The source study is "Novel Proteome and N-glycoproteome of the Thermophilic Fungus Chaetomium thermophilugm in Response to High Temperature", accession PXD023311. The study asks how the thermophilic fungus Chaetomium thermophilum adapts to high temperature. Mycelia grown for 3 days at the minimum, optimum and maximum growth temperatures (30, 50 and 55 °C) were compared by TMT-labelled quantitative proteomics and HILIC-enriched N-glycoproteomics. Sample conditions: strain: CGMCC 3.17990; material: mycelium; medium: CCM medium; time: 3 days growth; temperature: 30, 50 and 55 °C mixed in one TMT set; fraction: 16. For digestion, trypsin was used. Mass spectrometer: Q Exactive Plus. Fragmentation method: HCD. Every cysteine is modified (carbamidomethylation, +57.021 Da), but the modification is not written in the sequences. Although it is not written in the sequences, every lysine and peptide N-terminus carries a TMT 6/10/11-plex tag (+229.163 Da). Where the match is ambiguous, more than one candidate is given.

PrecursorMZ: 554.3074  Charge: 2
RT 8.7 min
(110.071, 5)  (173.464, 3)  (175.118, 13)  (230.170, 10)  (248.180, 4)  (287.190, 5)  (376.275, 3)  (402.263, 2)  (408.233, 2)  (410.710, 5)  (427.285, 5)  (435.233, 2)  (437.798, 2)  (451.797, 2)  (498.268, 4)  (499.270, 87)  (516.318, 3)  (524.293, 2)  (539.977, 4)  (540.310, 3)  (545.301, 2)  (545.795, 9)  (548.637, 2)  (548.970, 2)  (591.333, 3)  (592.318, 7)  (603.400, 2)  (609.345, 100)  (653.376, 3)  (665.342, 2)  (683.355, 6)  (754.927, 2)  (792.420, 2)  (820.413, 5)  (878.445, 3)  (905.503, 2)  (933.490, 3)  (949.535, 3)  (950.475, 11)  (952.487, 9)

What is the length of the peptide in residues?
8 amino acid residues.

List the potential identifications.
* GPDPSHLR (prob. 98%)

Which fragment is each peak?
609.345 [y5] | 499.270 [b3] | 175.118 [y1] | 230.170 [whole tag] | 545.795 [parent-NH3++] | 592.318 [y5-NH3] | 683.355 [b5] | 820.413 [b6] | 287.190 [b1] | 110.071 [imm H] | 410.710 [b6++] | 933.490 [b7] | 591.333 [y5-H2O] | 905.503 [a7] | 792.420 [a6] | 545.301 [parent-H2O++] | 435.233 [int(PSHL)] | 408.233 [y3-NH3] | 665.342 [b5-H2O]

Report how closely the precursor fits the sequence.
The deviation from the calculated m/z of 554.3090 is -3.0 ppm.